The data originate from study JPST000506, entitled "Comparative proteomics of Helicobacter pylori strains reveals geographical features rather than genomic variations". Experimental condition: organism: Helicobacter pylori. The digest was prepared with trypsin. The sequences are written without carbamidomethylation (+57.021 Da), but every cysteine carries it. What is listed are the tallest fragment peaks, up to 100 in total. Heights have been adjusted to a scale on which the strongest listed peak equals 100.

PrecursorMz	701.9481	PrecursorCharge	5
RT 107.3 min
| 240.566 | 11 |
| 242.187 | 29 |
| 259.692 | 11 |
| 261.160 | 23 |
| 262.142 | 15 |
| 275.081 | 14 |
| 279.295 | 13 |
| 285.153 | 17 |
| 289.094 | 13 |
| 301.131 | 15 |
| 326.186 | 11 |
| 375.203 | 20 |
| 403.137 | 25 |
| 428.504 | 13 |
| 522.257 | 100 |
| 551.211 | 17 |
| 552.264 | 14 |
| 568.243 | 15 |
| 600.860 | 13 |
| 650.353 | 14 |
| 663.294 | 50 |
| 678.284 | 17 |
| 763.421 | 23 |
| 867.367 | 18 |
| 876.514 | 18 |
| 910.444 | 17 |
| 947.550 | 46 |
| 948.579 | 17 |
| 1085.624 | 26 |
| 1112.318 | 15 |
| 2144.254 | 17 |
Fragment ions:
* 262.142 = y2 +DK
* 522.257 = y4 +PY
* 650.353 = y5 +K
* 876.514 = y7 +LL
* 947.550 = y8 +A
* 261.160 = b2 +LF
* 375.203 = b3 +N
* 663.294 = b5 +CQ
* 242.187 = int. LK
* 275.081 = int. NC
* 301.131 = int. YH
* 403.137 = int. NCQ
Possible peptides:
1. LFNCQFANVQAHSGSQANNAVYHALLKPYDK	very likely
Elemental formula: C156H233N45O46S | Calculated monoisotopic mass: 3504.6997 Da | Bond coverage: 8 of 30 | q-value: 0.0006 | Source protein: Serine hydroxymethyltransferase (glyA, P56089) | Location: 82-112 | Organism: Helicobacter pylori | Measured neutral mass: 3504.704 Da